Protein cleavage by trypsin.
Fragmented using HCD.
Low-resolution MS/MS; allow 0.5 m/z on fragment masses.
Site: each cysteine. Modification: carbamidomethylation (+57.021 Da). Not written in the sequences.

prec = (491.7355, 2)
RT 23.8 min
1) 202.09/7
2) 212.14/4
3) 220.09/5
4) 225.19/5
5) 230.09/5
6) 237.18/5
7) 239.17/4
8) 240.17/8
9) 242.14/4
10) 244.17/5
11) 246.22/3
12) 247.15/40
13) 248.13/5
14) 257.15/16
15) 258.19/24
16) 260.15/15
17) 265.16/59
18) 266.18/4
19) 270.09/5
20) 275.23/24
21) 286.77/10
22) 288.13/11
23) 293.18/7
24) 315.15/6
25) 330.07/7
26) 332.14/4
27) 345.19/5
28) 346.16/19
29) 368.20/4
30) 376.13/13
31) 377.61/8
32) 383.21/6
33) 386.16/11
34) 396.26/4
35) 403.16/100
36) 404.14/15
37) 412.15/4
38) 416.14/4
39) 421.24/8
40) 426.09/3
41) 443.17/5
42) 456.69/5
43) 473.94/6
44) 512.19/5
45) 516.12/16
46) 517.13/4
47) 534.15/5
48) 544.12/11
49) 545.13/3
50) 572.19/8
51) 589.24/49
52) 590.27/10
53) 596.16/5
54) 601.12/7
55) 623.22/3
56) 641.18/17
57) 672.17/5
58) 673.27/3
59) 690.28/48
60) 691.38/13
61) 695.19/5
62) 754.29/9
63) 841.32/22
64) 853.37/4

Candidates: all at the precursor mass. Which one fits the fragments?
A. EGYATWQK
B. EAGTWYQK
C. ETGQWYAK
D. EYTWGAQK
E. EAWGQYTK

Answer: D
Tally of matched b and y ions: 3 for A, 4 for B, 4 for C, 8 for D and 5 for E.

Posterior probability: 99%
Peaks accounted for: 202.09 = y4++; 257.15 = y2-H2O+; 265.16 = a2+; 275.23 = y2+; 293.18 = b2+; 346.16 = y3+; 376.13 = b3-H2O+; 386.16 = y4-NH3+; 403.16 = y4+; 404.14 = y4+ isotope; 572.19 = y5-NH3+; 589.24 = y5+; 590.27 = y5+ isotope; 690.28 = y6+; 691.38 = y6+ isotope; 853.37 = y7+